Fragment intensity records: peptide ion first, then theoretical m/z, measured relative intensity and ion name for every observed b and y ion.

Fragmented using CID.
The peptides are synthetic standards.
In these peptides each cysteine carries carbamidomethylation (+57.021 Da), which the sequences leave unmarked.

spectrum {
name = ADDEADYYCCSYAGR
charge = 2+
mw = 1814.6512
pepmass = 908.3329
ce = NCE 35
1036.40=999 (y8)
873.33=850 (y7)
1314.49=504 (y10)
1199.46=487 (y9)
780.27=381 (b7)
943.33=336 (b8)
713.30=313 (y6)
553.27=184 (y5)
1385.52=176 (y11)
1584.53=166 (b13)
617.20=154 (b6)
1103.36=141 (b9)
466.24=122 (y4)
1513.49=116 (b12)
1263.39=90 (b10)
431.14=81 (b4)
757.79=80 (y12^2)
1350.42=76 (b11)
502.18=71 (b5)
303.18=69 (y3)
815.30=60 (y13^2)
1641.55=35 (b14)
1514.57=28 (y12)
302.10=14 (b3)
693.27=13 (y11^2)
600.23=10 (y9^2)
657.75=5 (y10^2)
437.17=2 (y7^2)
1629.59=1 (y13)
}

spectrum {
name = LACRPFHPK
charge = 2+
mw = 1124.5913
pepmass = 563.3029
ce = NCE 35
882.44=999 (b7)
244.17=299 (y2)
441.72=142 (b7^2)
490.25=71 (b8^2)
501.26=61 (b4)
625.35=61 (y5)
745.38=59 (b6)
471.24=39 (y7^2)
506.76=24 (y8^2)
941.48=18 (y7)
345.16=17 (b3)
528.29=14 (y4)
781.45=12 (y6)
381.22=10 (y3)
313.18=8 (y5^2)
598.31=5 (b5)
185.13=3 (b2)
391.23=3 (y6^2)
1012.51=2 (y8)
251.13=2 (b4^2)
373.19=2 (b6^2)
979.49=2 (b8)
}

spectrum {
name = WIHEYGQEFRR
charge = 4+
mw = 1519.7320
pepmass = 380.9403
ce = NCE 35
445.56=999 (y10^3)
239.65=414 (y3^2)
396.71=354 (y6^2)
478.24=243 (y7^2)
478.29=243 (y3)
407.86=190 (y9^3)
542.76=157 (y8^2)
522.23=74 (b8^2)
368.20=64 (y5^2)
304.17=61 (y4^2)
362.18=52 (y8^3)
457.71=35 (b7^2)
437.23=28 (b3)
175.12=23 (y1)
264.81=18 (y6^3)
319.16=17 (y7^3)
365.17=16 (b5^2)
300.17=12 (b2)
166.11=9 (y2^2)
611.29=9 (y9^2)
283.64=9 (b4^2)
160.10=7 (y3^3)
219.12=7 (b3^2)
331.22=6 (y2)
786.36=5 (b6)
393.68=4 (b6^2)
914.42=2 (b7)
566.27=2 (b4)
667.83=1 (y10^2)
111.08=1 (y2^3)
607.33=1 (y4)
203.12=1 (y4^3)
}

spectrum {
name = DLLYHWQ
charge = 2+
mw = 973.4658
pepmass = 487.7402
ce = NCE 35
746.36=999 (y5)
633.28=968 (y4)
229.12=549 (b2)
342.20=316 (b3)
373.68=247 (y5^2)
470.21=151 (y3)
828.40=60 (b6)
642.32=51 (b5)
333.16=51 (y2)
505.27=39 (b4)
430.23=23 (y6^2)
147.08=12 (y1)
414.71=6 (b6^2)
317.14=1 (y4^2)
859.45=1 (y6)
}